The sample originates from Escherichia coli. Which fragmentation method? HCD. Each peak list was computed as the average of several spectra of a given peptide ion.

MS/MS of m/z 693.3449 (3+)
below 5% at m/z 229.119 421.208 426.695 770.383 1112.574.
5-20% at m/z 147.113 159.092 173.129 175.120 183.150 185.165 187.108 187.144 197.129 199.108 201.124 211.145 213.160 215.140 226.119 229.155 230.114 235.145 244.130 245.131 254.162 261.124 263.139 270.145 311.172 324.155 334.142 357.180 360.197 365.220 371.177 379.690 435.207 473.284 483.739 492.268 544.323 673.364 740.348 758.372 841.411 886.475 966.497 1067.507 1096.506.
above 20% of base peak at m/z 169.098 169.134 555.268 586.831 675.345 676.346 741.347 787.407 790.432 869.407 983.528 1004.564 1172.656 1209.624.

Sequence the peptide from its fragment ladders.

At charge 3+, a precursor m/z of 693.3449 gives a neutral mass of 2077.013 Da.

y series read C-terminus first; origin at water plus a proton (19.018):
y1 175.120: +156.102 = R
y3 360.197: +185.077 = possibly A + N, or G + Q
y4 473.284: +113.087 = L/I
y5 544.323: +71.039 = A
y6 673.364: +129.041 = E
y7 787.407: +114.043 = N
y8 886.475: +99.068 = V
y9 983.528: +97.053 = P
y10 1112.574: +129.046 = E
y11 1209.624: +97.050 = P
Subtracting the last y ion from MH+: 868.40 = unidentified residues

b ions: N-terminus first, starting mass one proton (1.007):
b2 254.162: +253.155 = possibly P + R
b4 555.268: +301.106 = possibly D + W
b5 741.347: +186.079 = W
b6 869.407: +128.060 = Q

Reading, N- to C-terminus: <253.155><301.106>WQPEPVNEAL<185.077>R (unresolved stretches are given as masses). Any L could be I.

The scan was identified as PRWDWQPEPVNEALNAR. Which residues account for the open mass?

The gap of 253.155 is PR, calculated 253.154.
The gap of 301.106 is WD, calculated 301.106.
The gap of 185.077 is NA, calculated 185.080.
Peptide mass: 2077.013 Da (calculated).

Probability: 99%
Peak identities:
175.12: y(1)
360.20: y(3)
473.28: y(4)
544.32: y(5)
673.36: y(6)
787.41: y(7)
886.48: y(8)
983.53: y(9)
492.27: y(9)(2+)
1112.57: y(10)
1209.62: y(11)
254.16: b(2)
555.27: b(4)
741.35: b(5)
371.18: b(5)(2+)
869.41: b(6)
435.21: b(6)(2+)
770.38: y(7)-17
966.50: y(9)-17
426.70: b(6)-17(2+)
841.41: a(6)
169.13: internal PV-28
197.13: internal PV
226.12: internal QP
311.17: internal PVN
324.16: internal PEP
159.09: imm W